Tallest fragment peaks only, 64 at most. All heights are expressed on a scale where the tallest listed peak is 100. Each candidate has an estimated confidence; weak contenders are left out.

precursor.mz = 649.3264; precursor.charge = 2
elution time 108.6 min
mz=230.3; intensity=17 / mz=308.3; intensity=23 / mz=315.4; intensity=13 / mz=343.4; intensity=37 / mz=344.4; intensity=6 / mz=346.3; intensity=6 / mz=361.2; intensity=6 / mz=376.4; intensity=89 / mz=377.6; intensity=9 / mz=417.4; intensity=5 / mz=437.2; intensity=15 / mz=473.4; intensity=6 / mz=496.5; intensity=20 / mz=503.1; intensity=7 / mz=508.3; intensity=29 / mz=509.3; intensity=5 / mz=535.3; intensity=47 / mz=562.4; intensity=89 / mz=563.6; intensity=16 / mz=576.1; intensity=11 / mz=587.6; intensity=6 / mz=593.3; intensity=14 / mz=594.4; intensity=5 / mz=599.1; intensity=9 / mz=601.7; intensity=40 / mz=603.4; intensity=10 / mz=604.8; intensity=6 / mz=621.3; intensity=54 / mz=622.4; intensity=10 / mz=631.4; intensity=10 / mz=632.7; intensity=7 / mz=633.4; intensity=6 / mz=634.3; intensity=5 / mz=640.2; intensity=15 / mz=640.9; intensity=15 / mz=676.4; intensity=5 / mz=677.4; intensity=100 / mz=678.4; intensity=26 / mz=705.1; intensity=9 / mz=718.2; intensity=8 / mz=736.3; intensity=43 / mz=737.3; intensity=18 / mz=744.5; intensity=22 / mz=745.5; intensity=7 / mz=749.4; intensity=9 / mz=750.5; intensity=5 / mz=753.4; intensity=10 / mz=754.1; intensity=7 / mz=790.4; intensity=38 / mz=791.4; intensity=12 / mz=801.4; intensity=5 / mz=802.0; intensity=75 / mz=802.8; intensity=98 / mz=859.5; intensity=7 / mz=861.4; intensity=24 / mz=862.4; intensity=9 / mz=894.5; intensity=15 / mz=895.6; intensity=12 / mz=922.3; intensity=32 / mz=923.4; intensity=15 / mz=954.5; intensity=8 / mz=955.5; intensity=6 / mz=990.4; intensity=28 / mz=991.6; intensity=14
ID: FC[Carbamidomethyl]EALDWK[TMT6plex]
Estimated confidence: confident
Formula: C57[13C]4H89N12[15N]O16S | Calculated mass: 1296.6375 Da | Precursor error: +0.5 ppm | Explained intensity: 56% | Backbone bonds with an ion: 7 of 7 | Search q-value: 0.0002 | Protein match: Adhesion G protein-coupled receptor L2 (Adgrl2, Q8JZZ7) | Position in protein: 472-479 | Taxon: Mus musculus | Order taken from the database: none
Marked peaks: b2 308.3, y1 376.4, y1+i 377.6, b3 437.2, b4 508.3, b4+i 509.3, y2 562.4, y2+i 563.6, y7^2 576.1, b5-H2O 603.4, b5 621.3, b5+i 622.4, prec-H2O^2 640.2, y3 677.4, y3+i 678.4, b6-H2O 718.2, b6 736.3, b6+i 737.3, y4 790.4, y4+i 791.4, y5 861.4, y5+i 862.4, b7 922.3, b7+i 923.4, y6 990.4, y6+i 991.6

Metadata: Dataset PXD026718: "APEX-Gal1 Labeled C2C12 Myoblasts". Sample organism: Mus musculus. The protein sample was treated with trypsin for digestion. Run on Orbitrap Fusion, fragmented with CID. Fragment tolerance: 0.5 m/z.